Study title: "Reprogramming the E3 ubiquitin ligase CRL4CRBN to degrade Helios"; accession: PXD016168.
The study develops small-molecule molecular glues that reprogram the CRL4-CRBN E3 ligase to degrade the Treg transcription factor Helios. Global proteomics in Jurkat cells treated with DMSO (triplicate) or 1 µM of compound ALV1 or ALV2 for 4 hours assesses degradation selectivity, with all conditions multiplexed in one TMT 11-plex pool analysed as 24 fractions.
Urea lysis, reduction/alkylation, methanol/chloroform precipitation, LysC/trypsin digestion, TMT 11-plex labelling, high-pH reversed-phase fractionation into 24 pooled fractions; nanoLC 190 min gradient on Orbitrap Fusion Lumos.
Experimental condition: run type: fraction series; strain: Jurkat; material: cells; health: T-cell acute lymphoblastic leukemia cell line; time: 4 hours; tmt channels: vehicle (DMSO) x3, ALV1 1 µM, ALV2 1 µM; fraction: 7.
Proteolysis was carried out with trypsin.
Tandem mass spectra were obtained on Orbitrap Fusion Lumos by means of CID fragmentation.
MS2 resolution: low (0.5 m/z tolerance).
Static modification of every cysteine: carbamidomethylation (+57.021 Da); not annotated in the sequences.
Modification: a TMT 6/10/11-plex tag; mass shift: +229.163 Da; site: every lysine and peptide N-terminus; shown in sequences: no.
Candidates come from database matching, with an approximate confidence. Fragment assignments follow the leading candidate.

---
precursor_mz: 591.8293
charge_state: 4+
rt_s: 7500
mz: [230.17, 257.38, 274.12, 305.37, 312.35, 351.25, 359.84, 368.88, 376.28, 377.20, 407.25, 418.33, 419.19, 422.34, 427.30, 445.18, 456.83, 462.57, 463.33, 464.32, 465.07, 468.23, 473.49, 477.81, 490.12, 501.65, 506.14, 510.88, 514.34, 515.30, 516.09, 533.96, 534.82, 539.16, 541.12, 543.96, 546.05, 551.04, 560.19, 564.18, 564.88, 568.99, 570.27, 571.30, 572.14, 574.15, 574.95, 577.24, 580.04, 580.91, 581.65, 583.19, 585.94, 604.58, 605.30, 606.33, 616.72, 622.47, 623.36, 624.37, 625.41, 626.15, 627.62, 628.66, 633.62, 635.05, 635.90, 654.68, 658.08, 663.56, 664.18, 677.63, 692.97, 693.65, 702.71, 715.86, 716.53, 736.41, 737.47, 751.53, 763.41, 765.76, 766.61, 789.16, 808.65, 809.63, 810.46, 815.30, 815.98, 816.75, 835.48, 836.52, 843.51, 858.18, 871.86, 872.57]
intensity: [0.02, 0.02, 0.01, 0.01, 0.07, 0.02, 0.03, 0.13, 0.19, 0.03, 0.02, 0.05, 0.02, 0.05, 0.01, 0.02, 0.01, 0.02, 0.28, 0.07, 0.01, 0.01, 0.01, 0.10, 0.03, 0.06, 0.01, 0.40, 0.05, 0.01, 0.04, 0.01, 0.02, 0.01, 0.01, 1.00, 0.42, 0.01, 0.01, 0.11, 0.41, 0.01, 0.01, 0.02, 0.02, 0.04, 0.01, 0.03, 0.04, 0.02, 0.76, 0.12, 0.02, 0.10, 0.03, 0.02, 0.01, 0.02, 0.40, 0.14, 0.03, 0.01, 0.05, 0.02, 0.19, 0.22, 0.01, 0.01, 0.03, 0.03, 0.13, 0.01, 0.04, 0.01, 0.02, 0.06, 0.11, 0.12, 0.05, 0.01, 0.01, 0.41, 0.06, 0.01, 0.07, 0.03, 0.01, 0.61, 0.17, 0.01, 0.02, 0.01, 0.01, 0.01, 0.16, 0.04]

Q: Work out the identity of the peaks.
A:
m/z 376.28: y1
m/z 463.33: y2
m/z 623.36: y3
m/z 736.41: y4
m/z 368.88: y4²⁺
m/z 835.48: y5
m/z 715.86: b11²⁺
m/z 477.81: b11³⁺
m/z 765.76: b12²⁺
m/z 510.88: b12³⁺
m/z 815.30: b13²⁺
m/z 543.96: b13³⁺
m/z 871.86: b14²⁺
m/z 635.05: b15³⁺
m/z 605.30: y3-H2O
m/z 377.20: y1 M+1
m/z 464.32: y2 M+1
m/z 606.33: y3-H2O M+1
m/z 737.47: y4 M+1
m/z 836.52: y5 M+1

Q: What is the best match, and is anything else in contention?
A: AHVSPHEMLQAVVLCSK (very high)

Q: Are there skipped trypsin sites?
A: None.

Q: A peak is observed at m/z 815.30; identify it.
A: m/z 815.30 = b13²⁺; the first 13 residues (AHVSPHEMLQAVV), charge 2+.

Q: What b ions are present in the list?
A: b11, b12, b13, b14 and b15.